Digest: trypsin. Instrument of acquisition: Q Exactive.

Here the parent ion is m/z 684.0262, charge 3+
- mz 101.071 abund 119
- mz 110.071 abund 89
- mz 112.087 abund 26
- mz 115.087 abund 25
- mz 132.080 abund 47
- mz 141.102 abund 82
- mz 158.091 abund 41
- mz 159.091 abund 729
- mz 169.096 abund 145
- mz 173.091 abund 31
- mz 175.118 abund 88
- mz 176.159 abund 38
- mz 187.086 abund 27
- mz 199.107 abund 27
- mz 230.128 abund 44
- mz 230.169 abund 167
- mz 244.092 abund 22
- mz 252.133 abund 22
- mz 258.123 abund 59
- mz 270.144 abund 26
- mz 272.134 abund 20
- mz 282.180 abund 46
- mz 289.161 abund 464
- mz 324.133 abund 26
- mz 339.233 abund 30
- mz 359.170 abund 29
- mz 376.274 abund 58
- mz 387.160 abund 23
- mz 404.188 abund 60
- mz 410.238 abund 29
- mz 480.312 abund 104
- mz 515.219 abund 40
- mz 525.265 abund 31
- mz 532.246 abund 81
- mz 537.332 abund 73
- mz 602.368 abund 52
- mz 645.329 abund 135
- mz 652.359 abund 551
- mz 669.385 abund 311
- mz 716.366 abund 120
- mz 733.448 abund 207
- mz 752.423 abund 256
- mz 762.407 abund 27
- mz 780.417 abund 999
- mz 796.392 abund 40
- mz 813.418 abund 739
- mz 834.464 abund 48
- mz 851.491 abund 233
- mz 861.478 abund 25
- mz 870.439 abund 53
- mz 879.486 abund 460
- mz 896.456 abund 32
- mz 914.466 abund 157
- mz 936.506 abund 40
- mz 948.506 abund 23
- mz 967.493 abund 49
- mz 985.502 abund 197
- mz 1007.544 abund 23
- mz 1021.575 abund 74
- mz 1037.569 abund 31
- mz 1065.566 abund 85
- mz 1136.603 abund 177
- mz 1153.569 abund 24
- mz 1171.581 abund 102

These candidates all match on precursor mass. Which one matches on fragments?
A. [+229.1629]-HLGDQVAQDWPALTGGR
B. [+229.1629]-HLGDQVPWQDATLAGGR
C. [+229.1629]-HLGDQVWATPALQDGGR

(C)
b and y ion matches: 8 for A, 8 for B and 17 for C.

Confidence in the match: high, 99%
Identified fragments: imm Q at 101.071, imm H at 110.071, imm R-NH3 at 112.087, PA-CO internal at 141.102, y1-NH3 at 158.091, imm W at 159.091, PA internal at 169.096, AT internal at 173.091, y1 at 175.118, TP internal at 199.107, WA-CO internal at 230.128, tag ion at 230.169, DQ internal at 244.092, ATP-H2O internal at 252.133, WA internal at 258.123, ATP internal at 270.144, y3-NH3 at 272.134, PAL internal at 282.180, y3 at 289.161, a1 at 339.233, WAT internal at 359.170, y4-NH3 at 387.160, y4 at 404.188, PALQ internal at 410.238, b2 at 480.312, y5-NH3 at 515.219, PALQD internal at 525.265, y5 at 532.246, b3 at 537.332, y6 at 645.329, b4 at 652.359, y7 at 716.366, a5 at 752.423, b5-H2O at 762.407, b5 at 780.417, y8-NH3 at 796.392, y8 at 813.418, a6 at 851.491, b6-H2O at 861.478, b6 at 879.486, y9-H2O at 896.456, y9 at 914.466, y10-H2O at 967.493, y10 at 985.502, a7 at 1037.569, b7 at 1065.566, b8 at 1136.603, y11-H2O at 1153.569, y11 at 1171.581